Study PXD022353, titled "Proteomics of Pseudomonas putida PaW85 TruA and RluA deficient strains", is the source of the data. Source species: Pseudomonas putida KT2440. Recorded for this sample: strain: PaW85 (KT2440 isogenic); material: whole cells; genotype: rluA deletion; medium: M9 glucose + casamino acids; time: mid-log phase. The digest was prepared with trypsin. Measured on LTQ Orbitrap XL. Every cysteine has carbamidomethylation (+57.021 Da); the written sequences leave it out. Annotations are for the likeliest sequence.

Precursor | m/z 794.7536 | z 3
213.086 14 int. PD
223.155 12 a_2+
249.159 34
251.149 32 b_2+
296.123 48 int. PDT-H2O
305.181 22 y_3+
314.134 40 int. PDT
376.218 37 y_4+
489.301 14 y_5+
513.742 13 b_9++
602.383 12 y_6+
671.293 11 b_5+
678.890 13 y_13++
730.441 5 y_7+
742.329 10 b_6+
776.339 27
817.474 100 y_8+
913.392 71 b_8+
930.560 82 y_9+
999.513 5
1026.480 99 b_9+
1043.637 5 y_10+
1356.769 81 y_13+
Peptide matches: {"HLPCYAGNLPDTLLSQILASAK": "confident"}
Bonds covered: 13 of 21
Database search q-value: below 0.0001
Source protein: glutathione-specific gamma-glutamylcyclotransferase (PP_5211, Q88CH0)
Position in protein: 124-145
Taxon: Pseudomonas putida
Measured neutral mass: 2381.239 Da
Order not shown by the fragments: H1-L2, P3-Y5, G7-N8, P10-T12, S20-K22